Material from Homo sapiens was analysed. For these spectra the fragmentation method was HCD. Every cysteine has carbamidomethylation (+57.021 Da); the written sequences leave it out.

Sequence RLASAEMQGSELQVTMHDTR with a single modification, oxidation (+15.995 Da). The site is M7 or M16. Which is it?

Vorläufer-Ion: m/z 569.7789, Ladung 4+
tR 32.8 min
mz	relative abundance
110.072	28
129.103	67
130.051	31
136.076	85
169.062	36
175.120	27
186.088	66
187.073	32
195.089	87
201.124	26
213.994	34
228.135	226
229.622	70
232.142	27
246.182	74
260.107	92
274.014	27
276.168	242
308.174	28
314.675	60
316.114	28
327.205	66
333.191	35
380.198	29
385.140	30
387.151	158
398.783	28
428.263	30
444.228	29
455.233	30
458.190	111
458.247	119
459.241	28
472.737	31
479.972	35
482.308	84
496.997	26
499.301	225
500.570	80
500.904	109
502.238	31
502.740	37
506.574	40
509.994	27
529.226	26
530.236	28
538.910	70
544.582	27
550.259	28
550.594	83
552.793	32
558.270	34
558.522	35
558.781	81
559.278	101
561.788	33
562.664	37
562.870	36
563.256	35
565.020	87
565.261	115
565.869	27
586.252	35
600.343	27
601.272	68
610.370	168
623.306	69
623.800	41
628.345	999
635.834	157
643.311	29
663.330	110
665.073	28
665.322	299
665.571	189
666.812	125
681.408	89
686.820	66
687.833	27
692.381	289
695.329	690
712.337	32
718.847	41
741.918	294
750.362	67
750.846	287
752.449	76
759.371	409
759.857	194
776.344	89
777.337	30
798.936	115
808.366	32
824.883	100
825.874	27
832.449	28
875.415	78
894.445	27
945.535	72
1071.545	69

There is a fit between y_11++ at 666.812, y_12++ at 695.329 and y_6 at 776.344 and M16, and none between y_11++ at 666.812, y_12++ at 695.329 and y_6 at 776.344 and M7. With the modification at M16, the peptide reads RLASAEMQGSELQVTM[Oxidation]HDTR.

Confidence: 0.99
Fragment assignments: 110.07 is imm(H) | 175.12 is y_1 | 186.09 is internal QG | 201.12 is internal VT | 228.14 is internal QV | 260.11 is internal MQ | 276.17 is y_2 | 314.68 is b_6++ | 380.20 is b_7++ | 428.26 is b_4 | 444.23 is b_8++ | 472.74 is b_9++ | 499.30 is b_5 | 502.24 is y_8++ | 502.74 is y_8++ M+1 | 506.57 is y_13+++ | 550.26 is y_14+++ | 558.78 is y_9++ | 559.28 is y_9++ M+1 | 623.31 is y_10++ | 628.35 is b_6 | 663.33 is y_12-CH4SO++ | 666.81 is y_11++ | 686.82 is y_12-NH3++ | 695.33 is y_12++ | 712.34 is y_6-CH4SO | 750.36 is y_13-H2O++ | 750.85 is y_13-NH3++ | 759.37 is p+++ | 776.34 is y_6 | 824.88 is y_14++ | 875.42 is y_7